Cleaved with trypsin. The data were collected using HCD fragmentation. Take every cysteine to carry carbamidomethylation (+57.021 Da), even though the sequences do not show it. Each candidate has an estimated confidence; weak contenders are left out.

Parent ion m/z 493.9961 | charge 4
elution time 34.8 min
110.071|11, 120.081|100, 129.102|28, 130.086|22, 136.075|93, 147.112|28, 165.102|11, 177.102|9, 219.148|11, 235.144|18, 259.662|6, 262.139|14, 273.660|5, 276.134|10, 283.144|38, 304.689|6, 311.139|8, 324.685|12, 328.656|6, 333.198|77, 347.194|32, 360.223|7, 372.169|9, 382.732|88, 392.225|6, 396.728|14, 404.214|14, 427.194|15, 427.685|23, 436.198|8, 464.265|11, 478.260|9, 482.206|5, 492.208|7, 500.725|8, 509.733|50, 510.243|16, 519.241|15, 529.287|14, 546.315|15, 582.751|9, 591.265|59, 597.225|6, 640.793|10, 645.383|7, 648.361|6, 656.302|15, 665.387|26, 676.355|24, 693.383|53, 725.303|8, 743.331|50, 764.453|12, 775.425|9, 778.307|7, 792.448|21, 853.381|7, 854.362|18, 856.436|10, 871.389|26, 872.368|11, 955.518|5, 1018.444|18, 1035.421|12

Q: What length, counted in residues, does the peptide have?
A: 17 residues long.

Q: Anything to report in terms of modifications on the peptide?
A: No, none to report.

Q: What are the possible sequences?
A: KRGFGFVYFQSHDAADK
Confidence in the match: 0.99

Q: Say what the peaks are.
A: immonium H at 110.071 | immonium F at 120.081 | y1-H2O at 129.102 | y1-NH3 at 130.086 | immonium Y at 136.075 | y1 at 147.112 | y2 at 262.139 | b5++ at 273.660 | int FQ at 276.134 | int YF-CO at 283.144 | int YF at 311.139 | y6++ at 328.656 | b6++ at 347.194 | y7++ at 372.169 | b7++ at 396.728 | y4 at 404.214 | y8-H2O++ at 427.194 | y8-NH3++ at 427.685 | y8++ at 436.198 | b8++ at 478.260 | y9-H2O++ at 500.725 | y9++ at 509.733 | y5 at 519.241 | b5-NH3 at 529.287 | b5 at 546.315 | y10-NH3++ at 582.751 | y10++ at 591.265 | y11++ at 640.793 | y6 at 656.302 | a6 at 665.387 | b6-NH3 at 676.355 | b6 at 693.383 | y7 at 743.331 | a7 at 764.453 | b7-NH3 at 775.425 | b7 at 792.448 | y8-H2O at 853.381 | y8-NH3 at 854.362 | y8 at 871.389 | b8 at 955.518

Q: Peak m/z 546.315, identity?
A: m/z 546.315 represents b5, namely the first 5 residues (KRGFG), charge 1+.

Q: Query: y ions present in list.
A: y1, y2, y4, y5, y6, y7, y8, y9, y10 and y11.